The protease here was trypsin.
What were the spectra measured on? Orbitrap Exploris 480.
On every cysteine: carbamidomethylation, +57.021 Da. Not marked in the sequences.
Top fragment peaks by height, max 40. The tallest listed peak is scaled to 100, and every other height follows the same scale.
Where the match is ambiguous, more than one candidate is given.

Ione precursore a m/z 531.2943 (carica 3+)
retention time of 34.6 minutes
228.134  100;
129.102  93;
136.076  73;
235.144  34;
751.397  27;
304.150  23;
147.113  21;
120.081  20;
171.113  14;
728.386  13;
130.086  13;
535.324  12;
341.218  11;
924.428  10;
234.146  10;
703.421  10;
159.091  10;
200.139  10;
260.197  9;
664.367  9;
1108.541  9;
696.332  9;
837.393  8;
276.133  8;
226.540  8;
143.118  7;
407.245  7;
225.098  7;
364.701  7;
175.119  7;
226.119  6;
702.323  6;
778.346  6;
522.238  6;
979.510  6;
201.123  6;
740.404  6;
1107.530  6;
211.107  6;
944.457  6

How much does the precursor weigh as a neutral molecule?
1590.861 Da, i.e. (m/z − 1.00728) × 3.

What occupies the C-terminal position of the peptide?
K, lysine.

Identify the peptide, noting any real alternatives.
1. LKNKEDISEFQIK [confident]

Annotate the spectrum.
| m/z | ion |
|---|---|
| 147.11 | y_1 |
| 260.20 | y_2 |
| 535.32 | y_4 |
| 664.37 | y_5 |
| 751.40 | y_6 |
| 979.51 | y_8 |
| 728.39 | b_6 |
| 364.70 | b_6²⁺ |
| 129.10 | y_1-H2O |
| 130.09 | y_1-NH3 |
| 120.08 | F immonium |

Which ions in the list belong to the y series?
y1, y2, y4, y5, y6 and y8.